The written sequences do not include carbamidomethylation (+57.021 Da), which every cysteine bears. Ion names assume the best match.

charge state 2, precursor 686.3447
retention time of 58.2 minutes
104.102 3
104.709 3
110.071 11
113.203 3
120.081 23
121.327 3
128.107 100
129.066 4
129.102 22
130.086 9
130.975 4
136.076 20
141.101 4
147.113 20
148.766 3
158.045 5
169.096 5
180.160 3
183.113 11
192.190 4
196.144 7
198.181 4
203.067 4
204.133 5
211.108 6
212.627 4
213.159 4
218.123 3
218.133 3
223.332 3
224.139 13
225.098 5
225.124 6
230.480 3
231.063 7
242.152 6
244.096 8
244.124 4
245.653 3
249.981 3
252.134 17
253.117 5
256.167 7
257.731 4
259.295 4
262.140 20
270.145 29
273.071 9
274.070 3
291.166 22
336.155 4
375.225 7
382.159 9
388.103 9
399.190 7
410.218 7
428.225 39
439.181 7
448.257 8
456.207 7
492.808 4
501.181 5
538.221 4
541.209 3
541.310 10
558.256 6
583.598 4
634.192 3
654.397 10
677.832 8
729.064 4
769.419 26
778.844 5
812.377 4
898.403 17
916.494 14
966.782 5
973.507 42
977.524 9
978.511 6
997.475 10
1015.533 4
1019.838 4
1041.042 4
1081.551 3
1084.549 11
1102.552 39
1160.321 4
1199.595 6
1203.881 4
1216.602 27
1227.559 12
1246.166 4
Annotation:
147.113 → y1 +K
204.133 → y2 +G
291.166 → y3 +S
428.225 → y4 +H
541.310 → y5 +L
654.397 → y6 +L
769.419 → y7 +D
916.494 → y8 +F
973.507 → y9 +G
1102.552 → y10 +E
1216.602 → y11 +N
270.145 → b2 +(+42.01)-IN
399.190 → b3 +E
456.207 → b4 +G
1081.551 → b9
129.102 → y1-H2O
130.086 → y1-NH3
410.218 → y4-H2O
1084.549 → y10-H2O
252.134 → b2-H2O
253.117 → b2-NH3
382.159 → b3-NH3
439.181 → b4-NH3
128.107 → a1
242.152 → a2
677.832 → precursor-NH3^2
225.098 → int(HS)
110.071 → immonium H
120.081 → immonium F
Top hit: (+42.01)-INEGFDLLHSGK
Reliability: very likely, 90%
PTMs: acetylation on the N-terminus
Formula: C61H94N16O20
Mass error: -6.0 ppm
Share of listed intensity explained: 60%
Backbone bonds with an ion: 11 of 11

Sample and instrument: The sample originates from Homo sapiens. Enzyme: trypsin. Fragmentation used: HCD.